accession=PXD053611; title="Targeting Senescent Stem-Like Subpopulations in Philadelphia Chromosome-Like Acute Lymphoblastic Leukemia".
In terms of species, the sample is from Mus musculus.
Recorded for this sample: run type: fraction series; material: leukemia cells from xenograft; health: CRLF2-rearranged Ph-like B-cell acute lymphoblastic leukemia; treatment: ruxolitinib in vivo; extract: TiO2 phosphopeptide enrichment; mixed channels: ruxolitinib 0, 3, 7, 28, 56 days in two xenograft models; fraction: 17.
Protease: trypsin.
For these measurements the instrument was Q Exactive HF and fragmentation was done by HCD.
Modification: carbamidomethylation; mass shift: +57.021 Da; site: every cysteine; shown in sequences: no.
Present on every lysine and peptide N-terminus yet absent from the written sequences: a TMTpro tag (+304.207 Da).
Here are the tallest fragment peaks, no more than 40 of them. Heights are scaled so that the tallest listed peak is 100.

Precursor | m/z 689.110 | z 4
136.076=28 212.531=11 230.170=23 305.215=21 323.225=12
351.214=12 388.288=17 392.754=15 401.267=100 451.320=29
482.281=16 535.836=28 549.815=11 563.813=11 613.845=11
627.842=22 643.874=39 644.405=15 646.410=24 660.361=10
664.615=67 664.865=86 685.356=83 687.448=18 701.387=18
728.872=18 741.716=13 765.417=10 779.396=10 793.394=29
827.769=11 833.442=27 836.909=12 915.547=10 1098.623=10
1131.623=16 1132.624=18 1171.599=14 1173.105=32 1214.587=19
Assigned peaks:
136.076,imm. Y
305.215,tag ion
351.214,int PPR
392.754,y4-NH3²⁺
401.267,y4²⁺
451.320,y1
482.281,b6²⁺
535.836,y7-H3PO4²⁺
563.813,b7²⁺
627.842,b8²⁺
643.874,y9-H3PO4²⁺
644.405,b3-NH3
664.615,precursor-H3PO4⁴⁺
664.865,precursor-H3PO4⁴⁺ 13C
685.356,b9²⁺
687.448,y3-NH3
701.387,y10-H3PO4²⁺
728.872,b10²⁺
765.417,y11-H3PO4²⁺
793.394,b11²⁺
836.909,b12²⁺
Peptide call: RLSQSSYQDSESLS[Phospho]PPRK, probability 0.98
Modifications: phosphorylation on S14
Formula: C102[13C]14H192N29[15N]4O41P
Intensity explained: 69%
Protein match: Lamina-associated polypeptide 2, isoforms alpha/zeta (Tmpo, Q61033)
Order not shown by the fragments: R1-S6, L13-S14, P15-R17